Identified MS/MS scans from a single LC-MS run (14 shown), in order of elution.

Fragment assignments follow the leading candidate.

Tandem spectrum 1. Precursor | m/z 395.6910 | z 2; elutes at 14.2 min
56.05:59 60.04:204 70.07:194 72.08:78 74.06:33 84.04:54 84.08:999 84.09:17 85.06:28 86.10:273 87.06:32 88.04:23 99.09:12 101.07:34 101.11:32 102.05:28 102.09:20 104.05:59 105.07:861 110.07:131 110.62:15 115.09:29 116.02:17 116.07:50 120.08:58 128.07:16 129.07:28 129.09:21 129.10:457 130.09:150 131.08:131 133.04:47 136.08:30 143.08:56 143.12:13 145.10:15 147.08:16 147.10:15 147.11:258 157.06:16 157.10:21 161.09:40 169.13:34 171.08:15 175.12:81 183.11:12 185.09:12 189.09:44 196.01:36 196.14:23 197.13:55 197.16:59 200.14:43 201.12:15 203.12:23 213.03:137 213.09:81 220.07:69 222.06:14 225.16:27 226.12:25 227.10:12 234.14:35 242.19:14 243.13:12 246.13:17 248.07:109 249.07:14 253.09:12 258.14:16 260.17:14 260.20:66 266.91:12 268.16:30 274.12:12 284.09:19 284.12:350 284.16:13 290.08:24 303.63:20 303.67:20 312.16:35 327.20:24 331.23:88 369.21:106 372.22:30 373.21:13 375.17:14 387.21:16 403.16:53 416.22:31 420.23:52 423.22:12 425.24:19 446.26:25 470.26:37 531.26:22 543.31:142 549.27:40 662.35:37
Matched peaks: 60.04 a1, 70.07 immonium P, 84.08 immonium K-NH3, 86.10 immonium L/I, 88.04 immonium D, 101.11 immonium K, 129.10 y1-H2O, 130.09 y1-NH3, 133.04 immonium C(cam), 147.11 y1, 220.07 a2, 242.19 y2-H2O, 248.07 b2, 260.20 y2, 284.12 PDA internal, 331.23 y3, 446.26 y4, 543.31 y5
Possible sequences: {"SC(cam)PDAIK": "99%"}
Chemical formula: C32H55N9O12S; Bonds covered: 5 of 6

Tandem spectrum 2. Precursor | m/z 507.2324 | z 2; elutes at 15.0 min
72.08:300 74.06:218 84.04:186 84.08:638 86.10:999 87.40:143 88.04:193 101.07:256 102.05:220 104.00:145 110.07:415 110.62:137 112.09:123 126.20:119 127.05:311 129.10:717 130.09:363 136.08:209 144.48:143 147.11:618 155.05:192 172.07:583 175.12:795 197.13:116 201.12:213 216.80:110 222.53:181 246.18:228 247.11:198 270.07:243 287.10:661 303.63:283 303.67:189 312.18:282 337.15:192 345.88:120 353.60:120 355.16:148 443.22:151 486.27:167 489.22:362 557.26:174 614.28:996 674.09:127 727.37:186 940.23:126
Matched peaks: 86.10 immonium L/I, 88.04 immonium D, 110.07 immonium H, 112.09 immonium R-NH3, 155.05 b2-NH3, 172.07 b2, 175.12 y1, 270.07 b3-NH3, 287.10 b3, 312.18 y2, 443.22 y3, 557.26 y4, 614.28 y5, 727.37 y6
Possible sequences: {"GNDLGNMHR": "99%"}
Chemical formula: C39H64N16O14S; Bonds covered: 7 of 8

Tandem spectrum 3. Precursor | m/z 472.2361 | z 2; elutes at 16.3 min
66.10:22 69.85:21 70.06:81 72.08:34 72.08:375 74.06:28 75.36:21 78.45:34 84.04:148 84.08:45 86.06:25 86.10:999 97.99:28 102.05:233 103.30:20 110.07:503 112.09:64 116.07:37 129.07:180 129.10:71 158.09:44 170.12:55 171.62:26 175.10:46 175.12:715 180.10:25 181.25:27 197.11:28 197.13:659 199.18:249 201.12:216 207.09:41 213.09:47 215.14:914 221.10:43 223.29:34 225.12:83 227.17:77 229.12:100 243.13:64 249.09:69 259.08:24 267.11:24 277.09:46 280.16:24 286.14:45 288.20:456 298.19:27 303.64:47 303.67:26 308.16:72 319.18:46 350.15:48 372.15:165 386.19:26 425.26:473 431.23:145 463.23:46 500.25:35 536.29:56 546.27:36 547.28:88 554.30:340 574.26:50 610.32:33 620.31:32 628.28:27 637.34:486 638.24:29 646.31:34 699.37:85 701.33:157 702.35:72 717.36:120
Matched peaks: 84.04 immonium E-H2O, 86.10 immonium L/I, 102.05 a1, 110.07 immonium H, 112.09 immonium R-NH3, 158.09 y1-NH3, 175.12 y1, 215.14 a2, 225.12 b2-H2O, 243.13 b2, 259.08 M(ox)E-H2O internal, 267.11 EH internal, 277.09 M(ox)E internal, 288.20 y2, 372.15 b3-H2O, 425.26 y3, 463.23 precursor-H2O++, 536.29 y4-H2O, 554.30 y4, 637.34 y5-CH4SO, 701.33 y5
Possible sequences: {"EIM(ox)EHIR": "98%"}
Chemical formula: C39H66N12O13S; Bonds covered: 5 of 6

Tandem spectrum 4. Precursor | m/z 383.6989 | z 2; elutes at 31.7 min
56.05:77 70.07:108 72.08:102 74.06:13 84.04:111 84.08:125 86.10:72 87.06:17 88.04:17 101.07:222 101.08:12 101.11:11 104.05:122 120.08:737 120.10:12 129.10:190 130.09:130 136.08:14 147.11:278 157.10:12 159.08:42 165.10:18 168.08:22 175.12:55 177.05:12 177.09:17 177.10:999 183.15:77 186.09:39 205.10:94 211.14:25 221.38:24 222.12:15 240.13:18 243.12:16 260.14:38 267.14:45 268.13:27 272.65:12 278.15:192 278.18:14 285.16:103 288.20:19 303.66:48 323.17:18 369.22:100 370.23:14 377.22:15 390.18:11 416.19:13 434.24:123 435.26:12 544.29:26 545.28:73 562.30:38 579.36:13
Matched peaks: 72.08 immonium V, 84.04 immonium Q-NH3, 84.08 immonium K-NH3, 101.07 immonium Q, 101.11 immonium K, 104.05 immonium M, 120.08 immonium F, 129.10 y1-H2O, 130.09 y1-NH3, 147.11 y1, 157.10 GV internal, 177.10 a2, 186.09 QG internal, 205.10 b2, 260.14 y2-H2O, 278.15 y2, 285.16 QGV internal, 377.22 y3, 390.18 b4, 434.24 y4, 545.28 y5-NH3, 562.30 y5
Possible sequences: {"GFQGVMK": "99%"}
Chemical formula: C34H55N9O9S; Bonds covered: 5 of 6

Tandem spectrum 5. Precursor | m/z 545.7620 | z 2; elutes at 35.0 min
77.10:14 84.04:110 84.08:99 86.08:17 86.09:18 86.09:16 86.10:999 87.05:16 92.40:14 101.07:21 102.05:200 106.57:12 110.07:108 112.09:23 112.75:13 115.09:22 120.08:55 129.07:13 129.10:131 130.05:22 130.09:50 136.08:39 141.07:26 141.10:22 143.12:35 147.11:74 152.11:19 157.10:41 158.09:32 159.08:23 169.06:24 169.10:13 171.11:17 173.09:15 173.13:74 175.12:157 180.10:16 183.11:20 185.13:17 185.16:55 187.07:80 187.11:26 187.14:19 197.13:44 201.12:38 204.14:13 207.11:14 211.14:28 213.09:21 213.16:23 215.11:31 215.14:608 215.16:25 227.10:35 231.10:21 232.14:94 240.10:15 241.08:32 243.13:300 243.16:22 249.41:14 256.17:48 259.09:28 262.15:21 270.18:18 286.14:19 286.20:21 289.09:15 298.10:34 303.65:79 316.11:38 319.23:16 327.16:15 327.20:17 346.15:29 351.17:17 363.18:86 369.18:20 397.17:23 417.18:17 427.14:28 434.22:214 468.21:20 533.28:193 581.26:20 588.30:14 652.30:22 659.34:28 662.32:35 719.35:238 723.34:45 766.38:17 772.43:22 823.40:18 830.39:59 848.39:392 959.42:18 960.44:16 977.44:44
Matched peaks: 84.04 immonium E-H2O, 86.10 immonium L/I, 102.05 immonium E, 112.09 immonium R-NH3, 143.12 VA-CO internal, 158.09 y1-NH3, 159.08 EG-CO internal, 169.06 EG-H2O internal, 171.11 VA internal, 175.12 y1, 187.07 EG internal, 215.11 y2-NH3, 215.14 a2, 231.10 EE-CO internal, 232.14 y2, 241.08 EE-H2O internal, 243.13 b2, 259.09 EE internal, 286.14 GEV internal, 298.10 EEG-H2O internal, 316.11 EEG internal, 346.15 y3-NH3, 363.18 y3, 434.22 y4, 533.28 y5, 662.32 y6, 719.35 y7, 848.39 y8, 959.42 y9-H2O, 977.44 y9
Possible sequences: {"LEEGEVAMGR": "99%"}
Chemical formula: C44H75N13O17S; Bonds covered: 9 of 9

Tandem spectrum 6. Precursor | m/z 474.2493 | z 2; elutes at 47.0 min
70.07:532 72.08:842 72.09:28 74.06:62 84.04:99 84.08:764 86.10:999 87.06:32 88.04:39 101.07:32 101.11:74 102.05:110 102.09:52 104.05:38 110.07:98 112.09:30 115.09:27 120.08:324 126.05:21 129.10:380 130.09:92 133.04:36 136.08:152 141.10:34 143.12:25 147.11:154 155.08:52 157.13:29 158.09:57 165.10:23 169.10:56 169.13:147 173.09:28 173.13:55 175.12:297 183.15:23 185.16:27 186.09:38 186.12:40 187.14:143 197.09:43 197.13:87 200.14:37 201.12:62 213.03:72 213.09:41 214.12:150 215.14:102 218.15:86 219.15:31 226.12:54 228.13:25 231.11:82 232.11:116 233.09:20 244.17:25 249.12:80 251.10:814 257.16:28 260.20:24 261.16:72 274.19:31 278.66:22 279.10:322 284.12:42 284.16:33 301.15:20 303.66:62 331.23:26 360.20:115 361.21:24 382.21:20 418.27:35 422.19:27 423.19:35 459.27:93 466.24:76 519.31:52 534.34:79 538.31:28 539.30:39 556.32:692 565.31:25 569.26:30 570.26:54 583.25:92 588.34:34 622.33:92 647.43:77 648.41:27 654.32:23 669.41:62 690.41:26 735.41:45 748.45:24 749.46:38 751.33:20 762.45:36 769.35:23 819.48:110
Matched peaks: 70.07 immonium P, 72.08 immonium V, 84.04 immonium Q-NH3, 86.10 immonium L/I, 88.04 a1, 101.07 immonium Q, 112.09 immonium R-NH3, 136.08 immonium Y, 158.09 y1-NH3, 169.13 PV-CO internal, 175.12 y1, 186.09 GQ internal, 197.13 PV internal, 251.10 a2, 278.66 y5++, 279.10 b2, 360.20 y3, 382.21 PVGQ internal, 459.27 y4, 556.32 y5
Possible sequences: {"DYLPVGQR": "98%"}
Chemical formula: C42H66N12O13; Bonds covered: 5 of 7

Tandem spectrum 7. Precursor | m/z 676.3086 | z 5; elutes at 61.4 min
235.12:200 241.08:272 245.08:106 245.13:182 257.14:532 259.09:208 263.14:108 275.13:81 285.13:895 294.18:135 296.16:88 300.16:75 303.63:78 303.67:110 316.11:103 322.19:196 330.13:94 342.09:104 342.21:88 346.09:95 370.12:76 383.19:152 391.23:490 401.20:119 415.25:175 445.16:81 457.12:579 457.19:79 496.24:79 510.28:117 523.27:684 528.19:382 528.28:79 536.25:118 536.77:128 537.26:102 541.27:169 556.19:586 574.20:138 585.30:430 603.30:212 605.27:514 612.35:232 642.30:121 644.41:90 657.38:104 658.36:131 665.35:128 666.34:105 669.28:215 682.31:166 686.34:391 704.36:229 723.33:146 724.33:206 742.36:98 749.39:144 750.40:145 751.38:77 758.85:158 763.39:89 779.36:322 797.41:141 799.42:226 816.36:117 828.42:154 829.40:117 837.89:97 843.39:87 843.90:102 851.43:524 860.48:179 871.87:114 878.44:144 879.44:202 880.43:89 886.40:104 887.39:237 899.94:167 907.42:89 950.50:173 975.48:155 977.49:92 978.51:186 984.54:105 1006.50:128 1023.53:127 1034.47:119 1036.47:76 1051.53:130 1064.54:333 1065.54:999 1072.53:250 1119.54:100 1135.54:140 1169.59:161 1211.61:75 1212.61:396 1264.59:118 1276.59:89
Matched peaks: 245.08 b2, 294.18 y2, 330.13 DDV internal, 342.09 b3-H2O, 346.09 DDD internal, 391.23 y3, 457.12 b4-H2O, 510.28 y4-H2O, 536.25 PHVSD internal, 536.77 y8++, 556.19 b5-H2O, 574.20 b5, 585.30 y9++, 665.35 y5, 669.28 b6-H2O, 682.31 PFYHH internal, 779.36 PPFYHH internal, 828.42 y6, 837.89 b15-H2O++, 843.39 y13++, 843.90 y13++ isotope, 975.48 y7, 1072.53 y8, 1169.59 y9
Possible sequences: {"EDDDVIVNKPHVSDEEEEEPPFYHHPFK": "90%"}
Chemical formula: C151H213N37O52; Bonds covered: 10 of 27

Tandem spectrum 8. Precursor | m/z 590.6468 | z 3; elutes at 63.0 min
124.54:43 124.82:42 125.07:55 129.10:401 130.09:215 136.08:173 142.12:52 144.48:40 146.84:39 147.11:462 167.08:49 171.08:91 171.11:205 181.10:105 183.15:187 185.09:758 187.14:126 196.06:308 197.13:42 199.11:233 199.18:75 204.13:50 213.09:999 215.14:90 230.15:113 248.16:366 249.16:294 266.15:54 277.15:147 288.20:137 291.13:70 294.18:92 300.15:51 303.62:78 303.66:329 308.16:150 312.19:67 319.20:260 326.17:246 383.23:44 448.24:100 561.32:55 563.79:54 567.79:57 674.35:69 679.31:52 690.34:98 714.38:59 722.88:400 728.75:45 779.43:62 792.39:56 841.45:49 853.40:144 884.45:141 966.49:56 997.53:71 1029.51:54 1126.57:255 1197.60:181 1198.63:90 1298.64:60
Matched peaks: 129.10 y1-H2O, 130.09 y1-NH3, 147.11 y1, 171.11 PT-CO internal, 181.10 PT-H2O internal, 185.09 a2, 187.14 TI-CO internal, 197.13 TI-H2O internal, 199.11 PT internal, 213.09 b2, 215.14 TI internal, 230.15 y2-H2O, 248.16 y2, 294.18 LPT-H2O internal, 308.16 b3-H2O, 312.19 LPT internal, 319.20 y3, 326.17 b3, 383.23 PTIA internal, 448.24 y4, 561.32 y5, 674.35 y12++, 714.38 y13-NH3++, 722.88 y13++, 779.43 y14++
Possible sequences: {"DPLPTIASREEIEATK": "99%"}
Chemical formula: C76H128N20O28; Bonds covered: 8 of 15

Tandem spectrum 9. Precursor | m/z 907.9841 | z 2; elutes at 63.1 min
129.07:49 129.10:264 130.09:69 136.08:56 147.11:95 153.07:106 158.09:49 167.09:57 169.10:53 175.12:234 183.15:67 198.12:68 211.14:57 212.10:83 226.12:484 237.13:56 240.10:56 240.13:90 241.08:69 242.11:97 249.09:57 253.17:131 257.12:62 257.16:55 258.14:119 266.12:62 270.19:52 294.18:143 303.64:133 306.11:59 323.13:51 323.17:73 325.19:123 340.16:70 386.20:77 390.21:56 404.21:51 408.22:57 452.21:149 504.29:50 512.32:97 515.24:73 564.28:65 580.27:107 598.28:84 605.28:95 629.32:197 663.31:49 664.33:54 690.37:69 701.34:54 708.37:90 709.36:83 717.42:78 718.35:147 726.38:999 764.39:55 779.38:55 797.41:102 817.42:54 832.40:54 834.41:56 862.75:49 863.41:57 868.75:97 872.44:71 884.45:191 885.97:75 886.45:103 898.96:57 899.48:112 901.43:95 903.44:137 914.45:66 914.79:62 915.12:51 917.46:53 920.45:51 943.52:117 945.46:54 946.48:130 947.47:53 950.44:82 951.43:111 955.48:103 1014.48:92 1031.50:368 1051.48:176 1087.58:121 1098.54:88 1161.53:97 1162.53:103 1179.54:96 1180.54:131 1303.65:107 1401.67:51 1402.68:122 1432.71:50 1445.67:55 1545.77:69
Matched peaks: 158.09 y1-NH3, 175.12 y1, 253.17 b2-NH3, 270.19 b2, 512.32 b4, 717.42 y6, 764.39 b14++, 872.44 b8, 899.48 precursor-NH3++, 943.52 y8, 1087.58 y10, 1098.54 b10, 1303.65 y12, 1545.77 y14
Possible sequences: {"LRLESEGSPETLTNLR": "90%"}
Chemical formula: C76H131N23O28; Bonds covered: 7 of 15

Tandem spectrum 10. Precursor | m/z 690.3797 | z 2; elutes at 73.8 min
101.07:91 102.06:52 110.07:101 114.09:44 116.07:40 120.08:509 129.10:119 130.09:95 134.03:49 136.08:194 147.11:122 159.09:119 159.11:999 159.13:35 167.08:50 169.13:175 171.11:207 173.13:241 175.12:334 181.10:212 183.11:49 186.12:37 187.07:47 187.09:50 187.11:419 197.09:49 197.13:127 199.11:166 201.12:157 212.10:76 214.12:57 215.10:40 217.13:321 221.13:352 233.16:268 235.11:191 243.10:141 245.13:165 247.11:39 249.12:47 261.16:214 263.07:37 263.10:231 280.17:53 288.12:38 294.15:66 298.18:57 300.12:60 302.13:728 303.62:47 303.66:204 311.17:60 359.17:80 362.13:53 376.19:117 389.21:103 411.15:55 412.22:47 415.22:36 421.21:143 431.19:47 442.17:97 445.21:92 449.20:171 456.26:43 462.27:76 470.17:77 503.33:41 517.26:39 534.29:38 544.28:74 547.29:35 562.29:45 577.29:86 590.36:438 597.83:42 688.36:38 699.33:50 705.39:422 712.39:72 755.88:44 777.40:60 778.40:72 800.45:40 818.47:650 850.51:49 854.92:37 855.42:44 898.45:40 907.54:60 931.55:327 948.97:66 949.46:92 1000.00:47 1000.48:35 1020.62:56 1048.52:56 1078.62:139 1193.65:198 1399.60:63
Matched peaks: 120.08 immonium F, 129.10 y1-H2O, 130.09 y1-NH3, 147.11 y1, 159.11 a2, 173.13 SL-CO internal, 183.11 SL-H2O internal, 187.11 b2, 201.12 SL internal, 215.10 VD internal, 233.16 FL-CO internal, 235.11 DF-CO internal, 261.16 FL internal, 263.10 DF internal, 302.13 b3, 376.19 DFL internal, 421.21 a4, 431.19 b4-H2O, 449.20 b4, 503.33 y4, 534.29 a5, 544.28 b5-H2O, 562.29 b5, 590.36 y5, 688.36 y6-NH3, 705.39 y6, 800.45 y7-H2O, 818.47 y7, 931.55 y8, 1078.62 y9, 1193.65 y10
Possible sequences: {"SVDFLLDSSLRK": "99%"}
Chemical formula: C61H102N16O20; Bonds covered: 8 of 11

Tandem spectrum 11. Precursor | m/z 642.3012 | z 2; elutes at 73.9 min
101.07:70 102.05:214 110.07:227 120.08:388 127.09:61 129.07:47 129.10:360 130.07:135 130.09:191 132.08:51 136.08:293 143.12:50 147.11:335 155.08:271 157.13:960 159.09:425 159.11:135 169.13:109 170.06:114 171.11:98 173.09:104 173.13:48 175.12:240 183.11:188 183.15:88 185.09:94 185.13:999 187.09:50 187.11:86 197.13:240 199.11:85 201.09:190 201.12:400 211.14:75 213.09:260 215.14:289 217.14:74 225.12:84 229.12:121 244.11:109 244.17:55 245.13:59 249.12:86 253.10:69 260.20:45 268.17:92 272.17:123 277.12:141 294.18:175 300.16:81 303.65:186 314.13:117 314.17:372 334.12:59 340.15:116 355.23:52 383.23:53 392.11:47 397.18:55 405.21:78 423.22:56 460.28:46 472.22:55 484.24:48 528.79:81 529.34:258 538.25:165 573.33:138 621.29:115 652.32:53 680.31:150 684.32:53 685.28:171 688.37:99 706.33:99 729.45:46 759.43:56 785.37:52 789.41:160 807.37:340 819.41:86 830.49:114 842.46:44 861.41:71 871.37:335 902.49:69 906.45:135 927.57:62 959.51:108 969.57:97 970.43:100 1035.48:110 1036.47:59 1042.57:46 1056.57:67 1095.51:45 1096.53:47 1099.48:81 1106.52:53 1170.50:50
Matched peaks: 102.05 immonium E, 120.08 immonium F, 129.10 y1-H2O, 130.09 y1-NH3, 147.11 y1, 157.13 a2, 159.09 immonium W, 185.13 b2, 294.18 y2, 300.16 AEV internal, 314.17 b3, 392.11 M(ox)DE internal, 405.21 y3-H2O, 423.22 y3, 538.25 y4, 621.29 y5-CH4SO, 685.28 y5, 807.37 y6-CH4SO, 871.37 y6, 970.43 y7, 1035.48 y8-CH4SO, 1099.48 y8, 1170.50 y9
Possible sequences: {"LAEVWM(ox)DEFK": "99%"}
Chemical formula: C59H86N12O18S; Bonds covered: 9 of 9
Probable co-eluting peptide: DIPGLTDTTVPR/2 at m/z 642.84, with 175.12 y1, 229.12 b2, 272.17 y2, 573.33 y5, 789.41 y7, 902.49 y8, 959.51 y9, 1056.57 y10

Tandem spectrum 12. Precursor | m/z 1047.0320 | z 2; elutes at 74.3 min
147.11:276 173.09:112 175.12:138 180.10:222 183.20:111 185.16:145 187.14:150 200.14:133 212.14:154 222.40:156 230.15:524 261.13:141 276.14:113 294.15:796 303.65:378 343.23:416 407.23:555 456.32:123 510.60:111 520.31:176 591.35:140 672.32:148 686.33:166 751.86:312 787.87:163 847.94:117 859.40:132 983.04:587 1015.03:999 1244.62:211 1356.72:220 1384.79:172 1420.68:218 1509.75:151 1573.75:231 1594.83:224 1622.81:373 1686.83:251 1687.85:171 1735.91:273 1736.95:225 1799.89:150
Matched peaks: 147.11 y1, 187.14 a2, 230.15 y2-CH4SO, 276.14 y2-H2O, 294.15 y2, 343.23 y3-CH4SO, 407.23 y3, 456.32 y4-CH4SO, 520.31 y4, 591.35 y5, 751.86 b12++, 1015.03 precursor-CH4SO++, 1244.62 b10, 1509.75 b13-CH4SO, 1573.75 b13, 1686.83 b14, 1735.91 b15-CH4SO, 1799.89 b15
Possible sequences: {"TLQM(ox)LRENLEEEAIIM(ox)K": "90%"}
Chemical formula: C88H153N23O31S2; Bonds covered: 6 of 16

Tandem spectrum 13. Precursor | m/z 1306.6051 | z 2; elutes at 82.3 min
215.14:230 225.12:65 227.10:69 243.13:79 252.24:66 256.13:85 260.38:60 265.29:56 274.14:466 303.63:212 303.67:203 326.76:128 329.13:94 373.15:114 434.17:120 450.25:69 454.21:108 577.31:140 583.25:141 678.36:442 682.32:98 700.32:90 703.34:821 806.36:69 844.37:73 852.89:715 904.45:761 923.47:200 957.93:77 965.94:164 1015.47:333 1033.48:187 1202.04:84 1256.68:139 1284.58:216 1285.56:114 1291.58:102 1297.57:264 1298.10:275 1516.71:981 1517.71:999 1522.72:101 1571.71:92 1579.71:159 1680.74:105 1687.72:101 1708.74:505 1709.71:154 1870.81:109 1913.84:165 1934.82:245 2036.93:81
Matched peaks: 227.10 PE internal, 373.15 WGE internal, 454.21 b4, 577.31 y5, 583.25 b5, 678.36 y6, 682.32 b6, 703.34 y12++, 852.89 y15++, 904.45 y8, 965.94 y17++, 1015.47 y18++, 1033.48 y9, 1298.10 precursor-NH3++, 1579.71 b14, 1708.74 b15, 1913.84 y17-NH3, 1934.82 b17
Possible sequences: {"(pyro)-QVWGEVPEPSDRSEEPETPAAYR": "90%"}
Chemical formula: C114H166N30O41; Bonds covered: 9 of 22

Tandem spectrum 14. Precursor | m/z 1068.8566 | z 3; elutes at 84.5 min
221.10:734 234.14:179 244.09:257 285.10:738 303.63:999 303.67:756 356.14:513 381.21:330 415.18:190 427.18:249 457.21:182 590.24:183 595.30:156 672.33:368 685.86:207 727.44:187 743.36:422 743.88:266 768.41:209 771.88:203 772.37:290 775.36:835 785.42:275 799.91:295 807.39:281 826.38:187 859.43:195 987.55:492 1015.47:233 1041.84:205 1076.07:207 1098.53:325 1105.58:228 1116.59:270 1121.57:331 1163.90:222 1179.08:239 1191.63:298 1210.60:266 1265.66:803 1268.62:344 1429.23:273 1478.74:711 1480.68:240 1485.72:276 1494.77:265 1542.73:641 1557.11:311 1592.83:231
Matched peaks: 221.10 b2-CH4SO, 234.14 y2, 285.10 b2, 356.14 b3, 381.21 y3, 427.18 b4, 590.24 b5, 672.33 y5, 768.41 y6-NH3, 771.88 y13++, 775.36 b14++, 785.42 y6, 859.43 b7, 1015.47 y8, 1105.58 b11-CH4SO, 1210.60 b22++, 1268.62 y11-CH4SO, 1478.74 y13-CH4SO, 1542.73 y13
Possible sequences: {"M(ox)HAAYIRPGGVHQDLPLGLM(ox)DDIYQFSK": "90%"}
Chemical formula: C143H218N38O42S2; Bonds covered: 12 of 27

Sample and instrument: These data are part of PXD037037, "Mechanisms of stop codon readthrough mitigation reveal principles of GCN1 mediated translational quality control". Species in the dataset: Caenorhabditis elegans and Homo sapiens. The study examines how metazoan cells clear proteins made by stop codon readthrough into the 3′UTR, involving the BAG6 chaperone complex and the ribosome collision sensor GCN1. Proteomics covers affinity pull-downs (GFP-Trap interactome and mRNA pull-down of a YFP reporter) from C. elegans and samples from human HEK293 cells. Enzyme: trypsin. Fragmentation: HCD; instrument: Q Exactive HF.